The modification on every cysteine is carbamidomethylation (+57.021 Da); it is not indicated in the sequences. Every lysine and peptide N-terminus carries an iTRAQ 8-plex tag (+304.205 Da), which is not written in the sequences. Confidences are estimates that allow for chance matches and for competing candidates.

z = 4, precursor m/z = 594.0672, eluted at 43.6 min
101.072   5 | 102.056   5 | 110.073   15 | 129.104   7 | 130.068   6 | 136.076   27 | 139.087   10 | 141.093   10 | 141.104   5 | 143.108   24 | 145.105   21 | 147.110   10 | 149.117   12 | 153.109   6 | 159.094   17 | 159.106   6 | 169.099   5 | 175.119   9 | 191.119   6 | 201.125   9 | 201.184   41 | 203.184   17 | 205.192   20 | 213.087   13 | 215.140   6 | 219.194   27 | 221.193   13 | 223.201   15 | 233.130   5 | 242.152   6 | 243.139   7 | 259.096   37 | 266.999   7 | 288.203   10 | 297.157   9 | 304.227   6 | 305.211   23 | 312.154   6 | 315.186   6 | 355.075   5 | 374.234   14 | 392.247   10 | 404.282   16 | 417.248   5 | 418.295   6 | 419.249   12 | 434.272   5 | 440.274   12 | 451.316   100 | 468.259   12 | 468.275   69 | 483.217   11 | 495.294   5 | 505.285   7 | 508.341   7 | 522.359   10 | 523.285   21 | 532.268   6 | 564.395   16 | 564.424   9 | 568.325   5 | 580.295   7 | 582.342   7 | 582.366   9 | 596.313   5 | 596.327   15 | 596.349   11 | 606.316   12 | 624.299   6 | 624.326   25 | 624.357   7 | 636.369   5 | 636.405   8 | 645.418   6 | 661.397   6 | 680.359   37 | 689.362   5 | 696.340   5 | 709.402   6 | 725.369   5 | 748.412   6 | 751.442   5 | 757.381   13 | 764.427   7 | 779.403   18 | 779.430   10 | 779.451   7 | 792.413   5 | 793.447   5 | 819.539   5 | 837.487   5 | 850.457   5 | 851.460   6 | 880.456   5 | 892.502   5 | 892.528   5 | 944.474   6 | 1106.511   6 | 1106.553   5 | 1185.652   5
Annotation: [(451.316, "y1 +K"), (522.359, "y2 +A"), (636.405, "y3 +N"), (392.247, "b1 +S"), (523.285, "b2 +M"), (624.326, "b3 +T"), (792.413, "b5 +PA"), (1106.553, "b8 +QAD"), (748.412, "y4-17"), (505.285, "b2-18"), (606.316, "b3-18"), (495.294, "a2"), (596.327, "a3"), (764.427, "a5"), (101.072, "Q immonium"), (102.056, "E immonium"), (305.211, "tag ion")]
Suggested sequence: SMTPAQADLEFLENAK
Certainty: 99%
Modified residues: only the fixed ones | Chemical formula: C90[13C]14H169N25[15N]2O33S | Cleavages seen: 8 of 15 | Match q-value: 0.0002 | Protein: Protein 4.1 (EPB41, A0ABI7ZZS3) | Residues: 377-392 | Protein's organism: Felis catus | Precursor neutral mass: 2372.240 Da

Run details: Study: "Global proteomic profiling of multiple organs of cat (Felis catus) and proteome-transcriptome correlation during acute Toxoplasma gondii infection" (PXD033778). Organism: Felis catus. Recorded for this sample: time: 7 days post-infection. Digested with trypsin. The mass spectrometer used for acquisition was TripleTOF 5600.